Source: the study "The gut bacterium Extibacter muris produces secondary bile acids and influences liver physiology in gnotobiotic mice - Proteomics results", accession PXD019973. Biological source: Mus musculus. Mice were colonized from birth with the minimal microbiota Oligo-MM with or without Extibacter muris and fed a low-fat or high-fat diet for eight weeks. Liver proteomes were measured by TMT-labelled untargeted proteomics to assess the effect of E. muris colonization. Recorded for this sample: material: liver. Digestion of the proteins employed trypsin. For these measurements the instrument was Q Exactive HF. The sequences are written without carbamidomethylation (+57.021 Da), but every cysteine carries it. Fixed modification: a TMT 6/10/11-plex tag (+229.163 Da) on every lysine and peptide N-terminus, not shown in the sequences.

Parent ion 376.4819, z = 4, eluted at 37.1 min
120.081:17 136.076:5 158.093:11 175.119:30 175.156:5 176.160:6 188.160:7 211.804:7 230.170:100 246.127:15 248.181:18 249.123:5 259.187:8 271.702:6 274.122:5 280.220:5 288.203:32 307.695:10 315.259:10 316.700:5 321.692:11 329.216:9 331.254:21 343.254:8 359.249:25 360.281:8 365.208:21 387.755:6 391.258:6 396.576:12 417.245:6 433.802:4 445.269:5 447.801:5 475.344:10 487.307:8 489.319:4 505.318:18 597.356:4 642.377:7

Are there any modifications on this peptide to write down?
No reportable modification.

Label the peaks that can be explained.
158.093: y1-17; 175.119: y1; 230.170: tag ion; 288.203: y2; 307.695: b3^2; 315.259: a1; 343.254: b1; 365.208: b4^2; 387.755: y4^2; 417.245: y3; 445.269: y5^2; 597.356: b3-17

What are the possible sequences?
#1 LRDDKELR - 0.99

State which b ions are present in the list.
b1, b3 and b4.

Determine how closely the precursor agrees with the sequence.
theoretical_mz=376.4818; error=+0.2 ppm.

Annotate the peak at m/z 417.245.
The m/z 417.245 peak is y3, meaning the last 3 residues (ELR), charge 1+.

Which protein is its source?
Fumarylacetoacetase (Fah, P35505), residues 96 to 103.